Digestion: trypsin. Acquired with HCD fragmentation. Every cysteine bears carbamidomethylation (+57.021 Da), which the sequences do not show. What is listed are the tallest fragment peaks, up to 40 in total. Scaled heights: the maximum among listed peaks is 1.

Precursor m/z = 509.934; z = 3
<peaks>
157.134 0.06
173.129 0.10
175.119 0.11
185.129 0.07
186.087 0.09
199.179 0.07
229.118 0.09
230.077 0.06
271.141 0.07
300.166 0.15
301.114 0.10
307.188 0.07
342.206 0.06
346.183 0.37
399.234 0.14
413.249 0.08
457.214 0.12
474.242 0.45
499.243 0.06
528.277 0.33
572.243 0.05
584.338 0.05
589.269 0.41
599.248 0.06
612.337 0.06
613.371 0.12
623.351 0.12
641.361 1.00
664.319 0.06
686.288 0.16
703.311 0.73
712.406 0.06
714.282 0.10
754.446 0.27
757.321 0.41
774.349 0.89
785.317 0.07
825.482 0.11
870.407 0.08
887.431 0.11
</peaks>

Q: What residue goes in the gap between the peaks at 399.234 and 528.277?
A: With a residue mass of 129.043, glutamate (E) matches the gap of 129.043.

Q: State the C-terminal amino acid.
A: Residue: arginine (R).

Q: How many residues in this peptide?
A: 13 amino acid residues.

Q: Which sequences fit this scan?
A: GK[GG]VEIIANDQGNR (near certain)

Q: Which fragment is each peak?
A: 175.12 [y1], 346.18 [y3], 474.24 [y4], 589.27 [y5], 703.31 [y6], 774.35 [y7], 887.43 [y8], 300.17 [b2], 399.23 [b3], 528.28 [b4], 641.36 [b5], 754.45 [b6], 825.48 [b7], 413.25 [b7²⁺], 457.21 [y4-NH3], 572.24 [y5-NH3], 686.29 [y6-NH3], 757.32 [y7-NH3], 870.41 [y8-NH3], 623.35 [b5-H2O], 613.37 [a5], 157.13 [internal IA-CO], 185.13 [internal IA], 186.09 [internal AN], 229.12 [internal VE], 230.08 [internal ND], 301.11 [internal AND], 342.21 [internal VEI], 584.34 [internal K[GG]VEI]

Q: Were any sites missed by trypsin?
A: The peptide contains none.

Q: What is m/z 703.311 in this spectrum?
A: The identity of the m/z 703.311 peak is y6: the last 6 residues (NDQGNR), charge 1+.

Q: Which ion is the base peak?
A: What appears at m/z 641.361 is b5, namely the first 5 residues (GKVEI), charge 1+.